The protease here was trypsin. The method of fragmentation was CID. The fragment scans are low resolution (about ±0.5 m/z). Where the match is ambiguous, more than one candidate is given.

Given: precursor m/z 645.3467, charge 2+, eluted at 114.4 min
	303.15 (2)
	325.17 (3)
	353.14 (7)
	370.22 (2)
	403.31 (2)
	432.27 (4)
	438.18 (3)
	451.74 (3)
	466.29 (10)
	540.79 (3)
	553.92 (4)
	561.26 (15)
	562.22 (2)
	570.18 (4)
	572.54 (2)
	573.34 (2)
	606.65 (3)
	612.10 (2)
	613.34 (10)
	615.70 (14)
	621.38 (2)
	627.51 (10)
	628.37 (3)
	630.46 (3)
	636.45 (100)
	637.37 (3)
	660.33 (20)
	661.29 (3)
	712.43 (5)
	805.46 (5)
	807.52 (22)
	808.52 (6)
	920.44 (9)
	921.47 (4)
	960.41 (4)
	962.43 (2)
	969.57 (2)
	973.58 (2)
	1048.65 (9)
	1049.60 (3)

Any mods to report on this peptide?
None to report.

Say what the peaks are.
636.45 = p-18^2 | 807.52 = y6 | 660.33 = y5 | 561.26 = y4 | 613.34 = b6-17 | 466.29 = b5-17 | 1048.65 = y9 | 920.44 = y7 | 353.14 = b4-17 | 808.52 = y6 M+1 | 712.43 = b7-17 | 432.27 = y3 | 921.47 = y7 M+1 | 661.29 = y5 M+1 | 630.46 = b6 | 1049.60 = y9 M+1 | 973.58 = y8-18 | 303.15 = y2 | 969.57 = b9-18 | 562.22 = y4 M+1 | 370.22 = b4

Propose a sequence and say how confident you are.
#1 QLGALFVEEQR: 99%

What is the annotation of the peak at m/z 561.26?
m/z 561.26 = y4; the last 4 residues (EEQR), charge 1+.

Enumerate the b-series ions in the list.
b4 and b6.

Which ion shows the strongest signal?
The peak at m/z 636.45 is assigned to p-18^2, which represents the whole peptide after loss of water.